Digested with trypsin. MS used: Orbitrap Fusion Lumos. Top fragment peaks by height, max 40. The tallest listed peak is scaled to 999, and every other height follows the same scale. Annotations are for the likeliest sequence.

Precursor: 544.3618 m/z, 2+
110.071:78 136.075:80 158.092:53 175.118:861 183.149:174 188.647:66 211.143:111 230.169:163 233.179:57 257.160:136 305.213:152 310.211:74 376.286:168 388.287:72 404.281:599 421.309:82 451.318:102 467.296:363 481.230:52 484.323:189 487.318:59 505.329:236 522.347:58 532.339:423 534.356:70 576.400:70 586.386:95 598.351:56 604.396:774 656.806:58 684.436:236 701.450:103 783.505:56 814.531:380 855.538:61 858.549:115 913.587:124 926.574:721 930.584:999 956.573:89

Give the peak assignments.
y1 175.118 | y4 484.323 | y6 684.436 | b1 404.281 | b2 505.329 | b3 604.396 | b4 701.450 | b5 814.531 | y1-NH3 158.092 | y2-NH3 257.160 | y4-NH3 467.296 | b2-H2O 487.318 | b3-H2O 586.386 | a1 376.286 | a3 576.400 | int PL-CO 183.149 | int PL 211.143 | int VPL 310.211 | cleaved tag 305.213

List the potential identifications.
  (+304.21)-VTVPLVR (99%)

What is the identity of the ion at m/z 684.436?
The annotation at m/z 684.436 is y6, which stands for the last 6 residues (TVPLVR), charge 1+.

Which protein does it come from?
RNA-binding protein Raly (Raly, Q64012), residues 150 to 156.

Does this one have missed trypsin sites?
Zero.

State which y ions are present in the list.
y1, y4 and y6.